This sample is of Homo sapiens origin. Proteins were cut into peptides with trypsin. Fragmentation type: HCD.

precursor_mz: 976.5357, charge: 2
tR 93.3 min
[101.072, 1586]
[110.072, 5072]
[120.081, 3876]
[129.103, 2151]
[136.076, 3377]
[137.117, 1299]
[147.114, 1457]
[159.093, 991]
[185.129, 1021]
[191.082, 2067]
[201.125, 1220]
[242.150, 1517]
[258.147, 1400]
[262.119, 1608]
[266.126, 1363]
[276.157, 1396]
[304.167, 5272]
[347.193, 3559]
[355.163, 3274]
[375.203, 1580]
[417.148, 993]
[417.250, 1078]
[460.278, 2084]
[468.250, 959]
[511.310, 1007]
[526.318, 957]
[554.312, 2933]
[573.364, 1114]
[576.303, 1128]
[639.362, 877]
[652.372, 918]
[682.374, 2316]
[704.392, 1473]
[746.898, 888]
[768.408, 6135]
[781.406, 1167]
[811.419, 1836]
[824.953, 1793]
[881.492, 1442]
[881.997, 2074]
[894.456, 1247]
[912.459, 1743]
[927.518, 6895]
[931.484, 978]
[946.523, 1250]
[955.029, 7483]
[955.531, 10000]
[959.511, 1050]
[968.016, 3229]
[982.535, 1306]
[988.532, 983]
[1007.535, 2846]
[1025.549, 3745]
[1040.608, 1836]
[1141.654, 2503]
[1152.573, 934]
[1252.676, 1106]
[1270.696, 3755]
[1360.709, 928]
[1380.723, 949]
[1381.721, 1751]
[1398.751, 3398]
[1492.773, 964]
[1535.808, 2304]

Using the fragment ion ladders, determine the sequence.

With a charge of 2+, the precursor at m/z 976.5357 amounts to 1951.057 Da as a neutral molecule.

y-ion series, C-terminus onward, starting at 19.018 (water plus a proton):
y1 147.114: +128.096 = K
y2 276.157: +129.043 = E
y3 347.193: +71.036 = A
y4 460.278: +113.085 = L/I
y5 573.364: +113.086 = L/I
y? 927.518: +354.154 = unidentified residues
y? 1040.608: +113.090 = L/I
y? 1141.654: +101.046 = T
y? 1270.696: +129.042 = E
y? 1398.751: +128.055 = Q
y? 1535.808: +137.057 = H
Remaining mass between the last y ion and MH+: 416.26 = unidentified residues

b series, read from the N-terminus, starting from a proton (1.007):
b1 191.082: +190.075 = F with the terminal +43.01
b2 304.167: +113.085 = L/I
b3 417.250: +113.083 = L/I
b4 554.312: +137.062 = H
b5 682.374: +128.062 = Q
b6 811.419: +129.045 = E
b7 912.459: +101.040 = T
b8 1025.549: +113.090 = L/I
b? 1492.773: +467.224 = unidentified residues

The steps fix (carb)-FLLHQETL(354.154 Da)LLAEK, where a mass stands for residues that they leave open. Each L may be isoleucine.

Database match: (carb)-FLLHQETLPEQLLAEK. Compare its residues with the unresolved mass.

PEQ accounts for the 354.154 gap (calc. 354.154).
Peptide mass: 1951.041 Da (calculated).

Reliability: confident
Annotation: 147.114 [y1 +K] | 276.157 [y2 +E] | 347.193 [y3 +A] | 460.278 [y4 +L] | 573.364 [y5 +L] | 927.518 [y8 +PEQ] | 1040.608 [y9 +L] | 1141.654 [y10 +T] | 1270.696 [y11 +E] | 1398.751 [y12 +Q] | 1535.808 [y13 +H] | 768.408 [y13++] | 824.953 [y14++ +L] | 881.492 [y15++ +L] | 191.082 [b1 +(carb)-F] | 304.167 [b2 +L] | 417.250 [b3 +L] | 554.312 [b4 +H] | 682.374 [b5 +Q] | 811.419 [b6 +E] | 912.459 [b7 +T] | 1025.549 [b8 +L] | 1492.773 [b12] | 746.898 [b12++] | 129.103 [y1-H2O] | 258.147 [y2-H2O] | 1252.676 [y11-H2O] | 1380.723 [y12-H2O] | 1381.721 [y12-NH3] | 894.456 [b7-H2O] | 1007.535 [b8-H2O] | 526.318 [a4] | 968.016 [prec-NH3++] | 185.129 [internal LA] | 242.150 [internal QL] | 266.126 [internal HQ] | 355.163 [internal PEQ] | 468.250 [internal LPEQ] | 652.372 [internal PEQLLA] | 101.072 [Imm-Q] | 110.072 [Imm-H] | 120.081 [Imm-F] | 881.997 [y15++ isotope]